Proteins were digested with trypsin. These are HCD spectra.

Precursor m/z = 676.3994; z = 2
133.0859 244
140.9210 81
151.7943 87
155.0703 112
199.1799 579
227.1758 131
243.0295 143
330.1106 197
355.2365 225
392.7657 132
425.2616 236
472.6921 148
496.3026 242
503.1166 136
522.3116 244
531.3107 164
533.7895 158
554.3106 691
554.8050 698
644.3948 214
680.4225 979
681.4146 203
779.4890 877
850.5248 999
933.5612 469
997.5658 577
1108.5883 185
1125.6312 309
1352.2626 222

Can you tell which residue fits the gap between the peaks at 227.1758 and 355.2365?
Gap of 128.0607 observed, consistent with residue mass 128.0586 for glutamine (Q).

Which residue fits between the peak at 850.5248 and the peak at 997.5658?
The gap amounts to 147.0410; the matching residue is methionine (M) with oxidation at residue mass 147.0354.

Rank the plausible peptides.
LIQM[Oxidation]AVALAHIR 99%

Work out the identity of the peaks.
y8 = 850.52 | y6 = 680.42 | y7 = 779.49 | y10-NH3 2+ = 554.81 | a2 = 199.18 | y9 = 997.57 | y9-CH4SO = 933.56 | y10 = 1125.63 | y4 = 496.30 | y3 = 425.26 | b3 = 355.24 | y10-NH3 = 1108.59 | b2 = 227.18

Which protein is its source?
2',5'-phosphodiesterase 12 (PDE12, Q6L8Q7), residues 468 to 479.

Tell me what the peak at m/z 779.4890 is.
At m/z 779.4890 the ion is y7, which denotes the last 7 residues (VALAHIR), charge 1+.